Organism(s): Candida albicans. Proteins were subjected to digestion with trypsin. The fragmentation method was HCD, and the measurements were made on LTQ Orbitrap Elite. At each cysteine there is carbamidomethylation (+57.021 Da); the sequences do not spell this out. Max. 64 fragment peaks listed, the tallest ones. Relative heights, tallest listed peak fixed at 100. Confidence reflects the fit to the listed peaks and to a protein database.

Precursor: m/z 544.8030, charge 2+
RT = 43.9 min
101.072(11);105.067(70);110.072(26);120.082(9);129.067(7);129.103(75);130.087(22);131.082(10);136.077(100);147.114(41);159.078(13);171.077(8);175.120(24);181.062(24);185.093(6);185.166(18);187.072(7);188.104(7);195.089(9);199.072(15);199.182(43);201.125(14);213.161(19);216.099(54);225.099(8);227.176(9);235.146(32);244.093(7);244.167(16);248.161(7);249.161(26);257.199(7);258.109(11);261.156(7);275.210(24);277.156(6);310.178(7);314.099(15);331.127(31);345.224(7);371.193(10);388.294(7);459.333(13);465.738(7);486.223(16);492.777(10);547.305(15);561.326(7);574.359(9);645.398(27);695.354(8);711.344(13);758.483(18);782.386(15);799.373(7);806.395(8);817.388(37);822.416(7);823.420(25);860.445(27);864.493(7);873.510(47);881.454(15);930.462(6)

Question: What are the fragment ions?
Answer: 101.07 (immonium Q), 129.10 (y1-H2O), 130.09 (y1-NH3), 147.11 (y1), 188.10 (a2), 199.07 (b2-NH3), 216.10 (b2), 257.20 (y2-H2O), 258.11 (internal-ADA), 275.21 (y2), 314.10 (b3-NH3), 331.13 (b3), 371.19 (internal-LADA), 388.29 (y3), 459.33 (y4), 492.78 (y9-NH3++), 574.36 (y5), 645.40 (y6), 758.48 (y7), 873.51 (y8)

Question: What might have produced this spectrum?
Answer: SQDLADAIKK
Confidence: near certain, 99%

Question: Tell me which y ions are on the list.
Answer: y1, y2, y3, y4, y5, y6, y7 and y8.